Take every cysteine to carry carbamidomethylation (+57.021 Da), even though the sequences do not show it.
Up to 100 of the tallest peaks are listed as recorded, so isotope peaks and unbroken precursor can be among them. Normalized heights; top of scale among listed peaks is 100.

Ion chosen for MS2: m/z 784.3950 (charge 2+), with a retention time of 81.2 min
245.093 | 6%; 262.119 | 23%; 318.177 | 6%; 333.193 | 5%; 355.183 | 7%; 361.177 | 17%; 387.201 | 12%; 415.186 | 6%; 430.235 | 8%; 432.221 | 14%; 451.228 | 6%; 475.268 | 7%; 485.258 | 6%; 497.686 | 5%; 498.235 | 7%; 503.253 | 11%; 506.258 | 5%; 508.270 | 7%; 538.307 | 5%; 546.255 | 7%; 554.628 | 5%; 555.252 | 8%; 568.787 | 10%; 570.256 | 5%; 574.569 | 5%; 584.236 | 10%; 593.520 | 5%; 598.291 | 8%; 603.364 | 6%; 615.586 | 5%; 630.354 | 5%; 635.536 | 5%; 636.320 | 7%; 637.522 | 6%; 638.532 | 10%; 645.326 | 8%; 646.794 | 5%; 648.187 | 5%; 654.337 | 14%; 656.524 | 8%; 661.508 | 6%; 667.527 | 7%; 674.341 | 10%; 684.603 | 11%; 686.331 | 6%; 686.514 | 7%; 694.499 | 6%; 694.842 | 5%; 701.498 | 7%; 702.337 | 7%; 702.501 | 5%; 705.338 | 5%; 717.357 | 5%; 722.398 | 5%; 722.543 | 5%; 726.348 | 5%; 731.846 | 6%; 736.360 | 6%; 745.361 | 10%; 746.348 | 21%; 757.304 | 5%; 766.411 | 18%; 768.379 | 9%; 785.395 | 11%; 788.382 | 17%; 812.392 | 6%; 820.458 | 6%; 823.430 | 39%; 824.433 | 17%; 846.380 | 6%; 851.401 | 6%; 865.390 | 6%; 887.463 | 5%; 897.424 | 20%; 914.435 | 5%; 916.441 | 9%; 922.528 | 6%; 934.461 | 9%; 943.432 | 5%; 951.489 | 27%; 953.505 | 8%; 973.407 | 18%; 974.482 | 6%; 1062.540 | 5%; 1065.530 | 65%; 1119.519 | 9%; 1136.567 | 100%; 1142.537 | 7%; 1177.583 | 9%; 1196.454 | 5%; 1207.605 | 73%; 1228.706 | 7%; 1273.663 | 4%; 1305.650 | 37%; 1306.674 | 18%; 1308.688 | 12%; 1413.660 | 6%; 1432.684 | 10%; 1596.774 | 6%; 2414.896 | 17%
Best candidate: FNVAANQGLFDLMK [confident]
Chemical formula: C71H110N18O20S; Calculated monoisotopic mass: 1566.7864 Da; Mass error: -7.0 ppm; Cleavages seen: 8 of 13; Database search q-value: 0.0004; Measured neutral mass: 1566.775 Da; Order not shown by the fragments: F1-N2, L9-F10, D11-K14
Peaks accounted for: b2-NH3 at 245.093, b2 at 262.119, GLF internal at 318.177, a3 at 333.193, b4 at 432.221, b5 at 503.253, y4 at 506.258, y10²⁺ at 568.787, y12-NH3²⁺ at 645.326, b7 at 745.361, y6 at 766.411, y7 at 823.430, y7 M+1 at 824.433, y8-NH3 at 934.461, y8 at 951.489, b10 at 1062.540, y9 at 1065.530, y10 at 1136.567, y11 at 1207.605, y12 at 1306.674

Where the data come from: Digest: trypsin. The peptides were measured on timsTOF Pro.